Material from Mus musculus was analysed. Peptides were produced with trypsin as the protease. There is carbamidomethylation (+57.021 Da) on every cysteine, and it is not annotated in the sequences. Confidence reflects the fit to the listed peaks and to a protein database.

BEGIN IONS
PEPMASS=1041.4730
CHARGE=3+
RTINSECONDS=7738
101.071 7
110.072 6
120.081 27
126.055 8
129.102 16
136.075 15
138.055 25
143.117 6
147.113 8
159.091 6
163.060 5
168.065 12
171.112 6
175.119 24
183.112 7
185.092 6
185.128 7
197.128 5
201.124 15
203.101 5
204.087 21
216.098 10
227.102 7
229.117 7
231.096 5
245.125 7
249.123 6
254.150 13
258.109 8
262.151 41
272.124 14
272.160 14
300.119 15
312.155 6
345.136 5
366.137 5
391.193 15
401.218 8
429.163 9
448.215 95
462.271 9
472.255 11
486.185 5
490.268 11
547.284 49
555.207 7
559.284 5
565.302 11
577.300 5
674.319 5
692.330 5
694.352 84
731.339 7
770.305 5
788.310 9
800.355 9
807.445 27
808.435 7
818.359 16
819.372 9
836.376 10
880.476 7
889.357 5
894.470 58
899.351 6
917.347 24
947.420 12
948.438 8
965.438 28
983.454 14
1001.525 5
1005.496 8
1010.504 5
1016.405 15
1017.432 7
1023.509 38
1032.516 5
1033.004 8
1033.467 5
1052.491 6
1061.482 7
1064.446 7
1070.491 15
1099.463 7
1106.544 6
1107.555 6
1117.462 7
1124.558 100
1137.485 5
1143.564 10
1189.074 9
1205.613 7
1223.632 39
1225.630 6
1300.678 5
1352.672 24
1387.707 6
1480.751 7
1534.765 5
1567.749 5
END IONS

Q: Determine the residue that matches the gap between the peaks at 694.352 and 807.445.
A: The peaks are 113.093 apart, matching leucine or isoleucine (L/I) with residue mass 113.084.

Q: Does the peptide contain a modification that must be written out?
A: No, nothing to report.

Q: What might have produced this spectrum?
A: GLTFASDGSFPSDEGSSQEVTESLFVGESR
How sure: 99%

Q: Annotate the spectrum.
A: 101.071: imm Q, 120.081: imm F, 143.117: a2, 171.112: b2, 175.119: y1, 183.112: internal-VT-H2O, 185.092: internal-PS, 201.124: internal-VT, 203.101: internal-TE-CO, 216.098: y4-NH3++, 229.117: internal-EV, 231.096: internal-TE, 245.125: y2-NH3, 249.123: internal-TF, 254.150: b3-H2O, 258.109: internal-QE, 262.151: y2, 272.160: b3, 300.119: internal-PSD, 391.193: y3, 401.218: b4-H2O, 429.163: internal-PSDE, 448.215: y4, 462.271: a5, 472.255: b5-H2O, 486.185: internal-PSDEG, 490.268: b5, 547.284: y5, 559.284: b6-H2O, 577.300: b6, 674.319: b7-H2O, 692.330: b7, 694.352: y6, 731.339: b8-H2O, 807.445: y7, 818.359: b9-H2O, 836.376: b9, 894.470: y8, 965.438: b10-H2O, 983.454: b10, 1005.496: y9-H2O, 1023.509: y9, 1061.482: y20-H2O++, 1070.491: y20++, 1106.544: y10-H2O, 1107.555: y10-H2O isotope, 1124.558: y10, 1205.613: y11-H2O, 1223.632: y11, 1352.672: y12, 1567.749: y14
Likely also present: FADNTFSGSYITTIGVDFK, charge 2, m/z 1042.00; its peaks: 147.113: y1, 565.302: y5, 880.476: y8, 1300.678: y12, 1387.707: y13